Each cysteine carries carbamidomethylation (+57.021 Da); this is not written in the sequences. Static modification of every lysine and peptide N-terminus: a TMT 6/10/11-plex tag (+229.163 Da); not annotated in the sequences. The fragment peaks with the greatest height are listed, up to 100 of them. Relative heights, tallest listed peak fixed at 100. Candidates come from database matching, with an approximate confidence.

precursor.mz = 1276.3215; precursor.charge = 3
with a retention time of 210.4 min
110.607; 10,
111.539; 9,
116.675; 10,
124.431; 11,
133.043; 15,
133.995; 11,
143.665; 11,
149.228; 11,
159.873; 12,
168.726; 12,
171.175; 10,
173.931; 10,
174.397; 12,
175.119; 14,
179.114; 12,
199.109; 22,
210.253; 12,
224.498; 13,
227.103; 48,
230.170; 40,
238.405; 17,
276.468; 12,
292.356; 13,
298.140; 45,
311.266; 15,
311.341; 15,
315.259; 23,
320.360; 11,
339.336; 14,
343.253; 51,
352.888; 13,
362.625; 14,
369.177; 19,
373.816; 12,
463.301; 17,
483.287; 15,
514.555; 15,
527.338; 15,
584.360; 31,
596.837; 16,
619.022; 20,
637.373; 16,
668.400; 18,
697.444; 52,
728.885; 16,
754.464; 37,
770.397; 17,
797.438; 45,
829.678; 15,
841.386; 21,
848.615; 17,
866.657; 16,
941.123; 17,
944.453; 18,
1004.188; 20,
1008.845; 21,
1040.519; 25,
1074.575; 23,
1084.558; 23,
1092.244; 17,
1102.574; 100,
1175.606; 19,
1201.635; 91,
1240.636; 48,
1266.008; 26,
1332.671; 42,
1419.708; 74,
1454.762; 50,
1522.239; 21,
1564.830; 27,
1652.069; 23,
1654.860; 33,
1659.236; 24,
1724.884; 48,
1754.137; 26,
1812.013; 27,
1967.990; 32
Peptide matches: {"LPSGLGCSTVMSPEAAALMAAQTLSLNEHVIWSR": "fairly confident"}
Chemical formula: C163[13C]4H273N44[15N]O51S3
Error: +0.2 ppm
Bond coverage: 15 of 33
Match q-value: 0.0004
Protein match: Phosphoribosylaminoimidazole carboxylase / phosphoribosylaminoimidazole-succinocarboxamide synthase (MGAL_10B064041, A0A8B6DDU4)
Position in protein: 369-402
Taxon: Mytilus galloprovincialis
Precursor neutral mass: 3825.943 Da
Fragment annotation:
m/z 133.043: C(cam) immonium
m/z 175.119: y1
m/z 199.109: int. PE-CO
m/z 227.103: int. PE
m/z 230.170: intact tag
m/z 298.140: int. PEA
m/z 315.259: a1
m/z 343.253: b1
m/z 369.177: int. PEAA
m/z 527.338: b3
m/z 584.360: b4
m/z 697.444: b5
m/z 754.464: b6
m/z 797.438: y6
m/z 1040.519: y8
m/z 1074.575: a9
m/z 1084.558: b9-H2O
m/z 1102.574: b9
m/z 1201.635: b10
m/z 1240.636: y10
m/z 1332.671: b11
m/z 1419.708: b12
m/z 1454.762: y12
m/z 1564.830: y13-H2O
m/z 1724.884: y15

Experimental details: The biological material was derived from Mytilus galloprovincialis. Experimental condition: material: oocytes; multiplexed conditions: seawater control, DMSO 1.5 M, ethylene glycol 1.5 M, each cryoprotectant with flash freezing or monitored slow freezing; fraction: 8. Peptides were produced with trypsin as the protease. Acquisition was done on LTQ Orbitrap Elite.